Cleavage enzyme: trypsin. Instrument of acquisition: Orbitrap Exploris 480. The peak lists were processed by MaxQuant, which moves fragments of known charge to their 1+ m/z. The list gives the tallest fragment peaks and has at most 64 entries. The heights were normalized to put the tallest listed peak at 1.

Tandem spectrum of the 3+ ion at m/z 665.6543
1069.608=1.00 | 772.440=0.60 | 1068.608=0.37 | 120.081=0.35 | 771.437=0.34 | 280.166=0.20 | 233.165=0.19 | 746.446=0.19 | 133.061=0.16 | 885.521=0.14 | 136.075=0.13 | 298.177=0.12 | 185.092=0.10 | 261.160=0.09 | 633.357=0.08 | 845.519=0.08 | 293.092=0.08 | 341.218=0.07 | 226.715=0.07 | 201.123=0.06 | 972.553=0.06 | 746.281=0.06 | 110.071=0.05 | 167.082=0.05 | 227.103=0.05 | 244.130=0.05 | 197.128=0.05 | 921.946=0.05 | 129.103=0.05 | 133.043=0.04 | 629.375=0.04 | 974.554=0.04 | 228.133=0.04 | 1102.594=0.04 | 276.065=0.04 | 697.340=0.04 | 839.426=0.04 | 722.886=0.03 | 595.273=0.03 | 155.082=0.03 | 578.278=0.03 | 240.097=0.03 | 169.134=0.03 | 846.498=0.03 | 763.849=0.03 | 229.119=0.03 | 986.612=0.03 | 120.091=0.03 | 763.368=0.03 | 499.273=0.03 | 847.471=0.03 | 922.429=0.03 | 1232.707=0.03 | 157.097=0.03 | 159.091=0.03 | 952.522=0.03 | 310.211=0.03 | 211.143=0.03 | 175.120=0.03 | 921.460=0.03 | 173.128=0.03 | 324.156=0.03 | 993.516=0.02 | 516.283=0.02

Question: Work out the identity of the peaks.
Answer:
| m/z | ion |
|---|---|
| 133.061 | y1 +N |
| 293.092 | y2 +C[Carbamidomethyl] |
| 746.281 | y6 |
| 197.128 | b2 +VP |
| 310.211 | b3 +L |
| 633.357 | b6 +PPE |
| 746.446 | b7 +L |
| 845.519 | b8 +V |
| 974.554 | b9 +E |
| 1102.594 | b10 +Q |
| 276.065 | y2-NH3 |
| 169.134 | a2 |
| 324.156 | int. PPE |
| 110.071 | imm H |
| 120.081 | imm F |
| 133.043 | imm C(cam) |

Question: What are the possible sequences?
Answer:
1) VPLPPELVEQFGHMQC[Carbamidomethyl]N - 99%

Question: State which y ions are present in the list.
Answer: y1, y2 and y6.